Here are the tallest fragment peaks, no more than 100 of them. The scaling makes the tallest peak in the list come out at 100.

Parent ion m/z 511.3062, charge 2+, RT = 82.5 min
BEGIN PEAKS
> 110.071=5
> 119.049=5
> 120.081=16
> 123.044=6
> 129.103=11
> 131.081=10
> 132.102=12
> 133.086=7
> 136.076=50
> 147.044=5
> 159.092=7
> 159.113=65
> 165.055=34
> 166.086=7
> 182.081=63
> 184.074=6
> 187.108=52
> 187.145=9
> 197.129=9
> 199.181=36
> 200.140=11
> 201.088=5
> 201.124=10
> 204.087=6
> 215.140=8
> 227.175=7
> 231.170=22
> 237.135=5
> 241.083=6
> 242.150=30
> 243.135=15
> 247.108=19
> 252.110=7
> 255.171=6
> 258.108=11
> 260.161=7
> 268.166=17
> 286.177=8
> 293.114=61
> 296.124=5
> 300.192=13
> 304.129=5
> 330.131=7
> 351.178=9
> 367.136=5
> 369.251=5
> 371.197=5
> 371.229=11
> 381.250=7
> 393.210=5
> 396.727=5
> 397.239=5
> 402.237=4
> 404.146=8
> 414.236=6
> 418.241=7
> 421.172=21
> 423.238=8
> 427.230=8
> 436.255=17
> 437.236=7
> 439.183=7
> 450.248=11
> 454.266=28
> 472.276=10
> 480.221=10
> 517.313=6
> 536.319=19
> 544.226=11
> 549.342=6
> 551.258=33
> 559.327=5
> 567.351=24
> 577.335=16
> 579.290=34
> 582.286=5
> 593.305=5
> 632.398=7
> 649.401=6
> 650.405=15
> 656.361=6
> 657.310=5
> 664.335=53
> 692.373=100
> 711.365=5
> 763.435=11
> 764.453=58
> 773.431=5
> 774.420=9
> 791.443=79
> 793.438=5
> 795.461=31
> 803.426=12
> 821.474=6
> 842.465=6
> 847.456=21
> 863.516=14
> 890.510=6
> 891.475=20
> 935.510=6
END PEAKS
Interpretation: VHNVEIVVL
How sure: 0.99
Next best: n/a
Mods: none
Precursor mass error: +1.0 ppm
Explained intensity: 19%
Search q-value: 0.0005
Protein match: Glucocorticoid modulatory element-binding protein 1 (GMEB1, Q9Y692)
Species: Homo sapiens
Order not fixed by the main ion series: V1-H2
Marked peaks: 132.102 is y1 +L, 231.170 is y2 +V, 237.135 is b2 +VH, 351.178 is b3 +N, 450.248 is b4 +V, 579.290 is b5 +E, 692.373 is b6 +I, 791.443 is b7 +V, 890.510 is b8 +V, 773.431 is b7-H2O, 774.420 is b7-NH3, 110.071 is Imm-H

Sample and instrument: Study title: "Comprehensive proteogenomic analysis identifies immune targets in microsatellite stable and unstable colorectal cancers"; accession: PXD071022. Taxon: Homo sapiens. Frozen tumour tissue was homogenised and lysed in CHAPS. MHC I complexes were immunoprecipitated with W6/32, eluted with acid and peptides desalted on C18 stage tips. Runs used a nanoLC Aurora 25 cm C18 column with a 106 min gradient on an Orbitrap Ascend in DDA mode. Conditions of this sample: material: primary tumor tissue (colon); clinical group: colorectal adenocarcinoma; extract: HLA class I peptides (W6/32 immunoprecipitation). Take into account that no protease digestion was applied to these peptides. Measured on Orbitrap Ascend.